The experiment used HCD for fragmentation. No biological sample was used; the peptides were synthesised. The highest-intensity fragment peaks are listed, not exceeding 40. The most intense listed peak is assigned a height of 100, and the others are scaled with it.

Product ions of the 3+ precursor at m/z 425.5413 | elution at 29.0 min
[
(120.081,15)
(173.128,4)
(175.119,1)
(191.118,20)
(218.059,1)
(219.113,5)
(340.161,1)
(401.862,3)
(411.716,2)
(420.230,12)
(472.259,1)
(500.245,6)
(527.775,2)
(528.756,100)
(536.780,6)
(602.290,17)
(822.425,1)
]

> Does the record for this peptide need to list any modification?
Yes, modified as follows: carbamidomethylation on C4.

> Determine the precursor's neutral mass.
1273.602 Da [(m/z − 1.00728) × 3].

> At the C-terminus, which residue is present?
Arginine, R.

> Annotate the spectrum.
y(1)+ +R = 175.119 | y(6)++ = 420.230 | y(7)++ +C(cam) = 500.245 | y(8)++ +G = 528.756 | y(9)++ +F = 602.290 | y(9)+++ = 401.862 | b(2)+ +AF = 219.113 | y(6)-NH3+ = 822.425 | y(6)-NH3++ = 411.716 | a(2)+ = 191.118 | int(GC(cam)) = 218.059 | imm(F) = 120.081

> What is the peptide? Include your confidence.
{"AFGC(cam)PTYFRR": 0.99}